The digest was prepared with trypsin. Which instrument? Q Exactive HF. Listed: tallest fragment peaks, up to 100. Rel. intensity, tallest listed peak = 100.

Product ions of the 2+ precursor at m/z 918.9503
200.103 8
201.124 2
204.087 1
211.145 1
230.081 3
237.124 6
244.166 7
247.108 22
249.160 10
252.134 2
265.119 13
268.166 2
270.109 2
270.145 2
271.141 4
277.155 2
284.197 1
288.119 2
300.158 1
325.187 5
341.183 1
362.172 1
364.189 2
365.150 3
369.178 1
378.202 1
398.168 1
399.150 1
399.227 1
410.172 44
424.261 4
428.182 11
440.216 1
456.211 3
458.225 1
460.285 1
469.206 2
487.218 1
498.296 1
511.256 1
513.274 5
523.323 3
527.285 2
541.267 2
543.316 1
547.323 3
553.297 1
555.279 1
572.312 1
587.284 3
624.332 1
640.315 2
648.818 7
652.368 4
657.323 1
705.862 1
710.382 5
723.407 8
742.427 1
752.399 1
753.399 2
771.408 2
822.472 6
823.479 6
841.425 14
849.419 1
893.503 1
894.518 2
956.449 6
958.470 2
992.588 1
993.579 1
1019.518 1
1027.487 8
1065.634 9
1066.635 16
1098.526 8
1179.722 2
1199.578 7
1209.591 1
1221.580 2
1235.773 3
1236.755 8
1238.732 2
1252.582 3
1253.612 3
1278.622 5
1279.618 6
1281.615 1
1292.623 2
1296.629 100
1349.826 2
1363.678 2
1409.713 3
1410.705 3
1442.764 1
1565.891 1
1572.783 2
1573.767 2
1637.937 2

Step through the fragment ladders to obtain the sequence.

Precursor record: m/z 918.9503 | charge 2+ | neutral mass 1835.886 Da.

In the y series, reading runs from the C-terminus and begins at water plus a proton (19.018):
y? 460.285: +441.267 = unidentified residues
y? 547.323: +87.038 = S
y? 710.382: +163.059 = Y
y? 841.425: +131.043 = M
y? 956.449: +115.024 = D
y? 1027.487: +71.038 = A
y? 1098.526: +71.039 = A
y? 1199.578: +101.052 = T
y? 1296.629: +97.051 = P
y? 1409.713: +113.084 = L/I
y? 1572.783: +163.070 = Y
Subtract the last y ion from the whole peptide (MH+): 264.11 = a mass that would fit T + Y

b series read N-terminus first; origin at a proton (1.007):
b2 265.119: +264.112 = a mass that would fit T + Y
b3 428.182: +163.063 = Y
b4 541.267: +113.085 = L/I

So far the sequence reads [gap 264.112]YLPTAADMYS[gap 441.267], with masses in place of the unread parts. Read L as L or I.

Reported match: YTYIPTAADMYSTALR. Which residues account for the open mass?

YT accounts for the 264.112 gap (calc. 264.111).
TALR accounts for the 441.267 gap (calc. 441.270).
The whole peptide comes to 1835.876 Da, against 1835.886 measured.

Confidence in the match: 0.99
Annotated peaks:
1296.629	y12
410.172	b3-H2O
247.108	b2-H2O
841.425	y7
265.119	b2
428.182	b3
249.160	internal YI-CO
1027.487	y9
1098.526	y10
648.818	y12 2+
1199.578	y11
237.124	a2
956.449	y8
1279.618	y12-H2O isotope
513.274	a4
1278.622	y12-H2O
710.382	y6
1410.705	y13 isotope
1409.713	y13
547.323	y5
456.211	internal PTAAD
252.134	internal PTA-H2O
277.155	internal YI
541.267	b4
270.145	internal PTA
1572.783	y14
341.183	internal PTAA
378.202	internal TYI
211.145	internal IP
460.285	y4
Further peaks fit a co-eluting peptide: AQASELGLPVQVVEAVPK (2+, m/z 918.02): b2 200.103, y2 244.166, b3 271.141, b5 487.218, y5 543.316, b7 657.323, y10 1065.634